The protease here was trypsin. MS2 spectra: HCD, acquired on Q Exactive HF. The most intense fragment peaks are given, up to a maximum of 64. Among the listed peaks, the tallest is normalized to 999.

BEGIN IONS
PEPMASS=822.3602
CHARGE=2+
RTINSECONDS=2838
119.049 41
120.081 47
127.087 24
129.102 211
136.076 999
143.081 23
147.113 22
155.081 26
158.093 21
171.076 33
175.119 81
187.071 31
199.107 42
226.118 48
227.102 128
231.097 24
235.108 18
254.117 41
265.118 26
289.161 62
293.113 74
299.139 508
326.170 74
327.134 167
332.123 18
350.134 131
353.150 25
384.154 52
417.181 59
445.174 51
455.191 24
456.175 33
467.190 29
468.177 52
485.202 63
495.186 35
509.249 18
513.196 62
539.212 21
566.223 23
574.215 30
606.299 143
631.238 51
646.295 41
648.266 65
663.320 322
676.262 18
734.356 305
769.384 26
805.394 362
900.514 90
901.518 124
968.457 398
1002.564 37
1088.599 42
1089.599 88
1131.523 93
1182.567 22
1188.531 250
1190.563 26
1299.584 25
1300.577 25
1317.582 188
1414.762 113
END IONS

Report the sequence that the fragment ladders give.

With m/z 822.3602 and charge 2+, the precursor has a neutral mass of 1642.706 Da.

y ions, from the C-terminus, starting at water plus a proton (19.018):
y1 175.119: +156.101 = R
y? 289.161: +114.042 = perhaps N, or G + G
y? 509.249: +220.088 = a gap consistent with G + Y
y? 606.299: +97.050 = P
y? 663.320: +57.021 = G
y? 734.356: +71.036 = A
y? 805.394: +71.038 = A
y? 968.457: +163.063 = Y
y? 1131.523: +163.066 = Y
y? 1188.531: +57.008 = G
y? 1317.582: +129.051 = E
Last y ion to whole peptide (MH+): 326.13 = perhaps Y + Y

b ions, from the N-terminus, starting at a proton (1.007):
b2 327.134: +326.127 = perhaps Y + Y
b3 456.175: +129.041 = E
b4 513.196: +57.021 = G
b5 676.262: +163.066 = Y

Partial sequence: (326.127 Da)EGYYAAGP(220.088 Da)(114.042 Da)R.

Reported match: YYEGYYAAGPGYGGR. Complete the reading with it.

The gap of 326.127 is YY, calculated 326.127.
The gap of 220.088 is GY, calculated 220.085.
The gap of 114.042 is GG, calculated 114.043.
Its calculated mass is 1642.705 Da, and the precursor gives 1642.706.

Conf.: 99%
Identified fragments:
- GP-CO internal, 127.087
- Imm-Y, 136.076
- AA internal, 143.081
- GP internal, 155.081
- y1-NH3, 158.093
- y1, 175.119
- EG internal, 187.071
- AGP internal, 226.118
- YA internal, 235.108
- YE-CO internal, 265.118
- y3, 289.161
- YE internal, 293.113
- a2, 299.139
- b2, 327.134
- YEG-H2O internal, 332.123
- YEG internal, 350.134
- GYY internal, 384.154
- GYYA internal, 455.191
- b3, 456.175
- a4, 485.202
- b4-H2O, 495.186
- y5, 509.249
- b4, 513.196
- y6, 606.299
- y7-NH3, 646.295
- a5, 648.266
- y7, 663.320
- b5, 676.262
- y8, 734.356
- y9, 805.394
- y10, 968.457
- y11, 1131.523
- y12, 1188.531
- y13-H2O, 1299.584
- y13-H2O M+1, 1300.577
- y13, 1317.582